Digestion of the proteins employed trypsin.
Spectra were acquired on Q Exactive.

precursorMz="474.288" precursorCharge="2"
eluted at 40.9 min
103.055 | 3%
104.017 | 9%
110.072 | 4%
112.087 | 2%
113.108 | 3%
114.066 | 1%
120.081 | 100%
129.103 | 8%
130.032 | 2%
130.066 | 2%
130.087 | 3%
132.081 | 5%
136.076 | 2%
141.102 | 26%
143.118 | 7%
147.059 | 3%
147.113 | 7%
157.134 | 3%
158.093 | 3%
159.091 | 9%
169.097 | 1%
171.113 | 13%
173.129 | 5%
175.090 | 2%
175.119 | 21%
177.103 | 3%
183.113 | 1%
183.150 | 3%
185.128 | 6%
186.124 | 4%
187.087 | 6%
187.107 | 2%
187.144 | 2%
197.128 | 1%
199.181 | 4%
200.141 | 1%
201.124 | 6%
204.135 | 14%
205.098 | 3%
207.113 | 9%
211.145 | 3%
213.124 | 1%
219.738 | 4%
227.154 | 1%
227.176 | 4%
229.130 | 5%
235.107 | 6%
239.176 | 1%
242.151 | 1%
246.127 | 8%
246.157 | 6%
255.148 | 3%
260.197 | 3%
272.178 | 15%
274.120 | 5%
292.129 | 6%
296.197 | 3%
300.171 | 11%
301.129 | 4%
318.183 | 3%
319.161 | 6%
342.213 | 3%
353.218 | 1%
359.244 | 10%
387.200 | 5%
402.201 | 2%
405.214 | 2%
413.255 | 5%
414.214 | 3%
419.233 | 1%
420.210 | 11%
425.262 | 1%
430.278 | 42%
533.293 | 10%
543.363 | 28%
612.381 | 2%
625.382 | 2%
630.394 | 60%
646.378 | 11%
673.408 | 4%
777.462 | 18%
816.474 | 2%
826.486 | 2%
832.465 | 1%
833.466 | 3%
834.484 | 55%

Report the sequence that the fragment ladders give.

The neutral mass of the precursor (m/z 474.288, 2+) is 946.561 Da.

Starting from water plus a proton (19.018), the y series reads from the C-terminus:
y1 175.119: +156.101 = R
y2 246.157: +71.038 = A
y3 359.244: +113.087 = L/I
y4 430.278: +71.034 = A
y5 543.363: +113.085 = L/I
y6 630.394: +87.031 = S
y7 777.462: +147.068 = F
y8 834.484: +57.022 = G
Delta (MH+ - last y): 113.08 = L/I

Reading from the N-terminal end, the b series starts at a proton (1.007):
b2 171.113: +170.106 = a gap that could be A + V, or G + L/I
b3 318.183: +147.070 = F
b4 405.214: +87.031 = S

The spectrum is assigned to LGFSIALAR, calculated mass 946.560 Da. The steps do not tell L from I, so the letters chosen there are not shown by the ladders.

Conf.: confident
Assigned peaks: 112.09 -> imm. R-NH3 | 120.08 -> imm. F | 143.12 -> a2+ | 157.13 -> internal IA-CO | 158.09 -> y1-NH3+ | 171.11 -> b2+ | 173.13 -> internal SI-CO | 175.12 -> y1+ | 177.10 -> internal GF-CO | 183.11 -> internal SI-H2O | 185.13 -> internal IA | 201.12 -> internal SI | 205.10 -> internal GF | 207.11 -> internal FS-CO | 229.13 -> y2-NH3+ | 235.11 -> internal FS | 246.16 -> y2+ | 274.12 -> internal GFS-H2O | 292.13 -> internal GFS | 300.17 -> b3-H2O+ | 318.18 -> b3+ | 342.21 -> y3-NH3+ | 359.24 -> y3+ | 387.20 -> b4-H2O+ | 405.21 -> b4+ | 413.26 -> y4-NH3+ | 430.28 -> y4+ | 543.36 -> y5+ | 612.38 -> y6-H2O+ | 630.39 -> y6+ | 777.46 -> y7+ | 816.47 -> y8-H2O+ | 834.48 -> y8+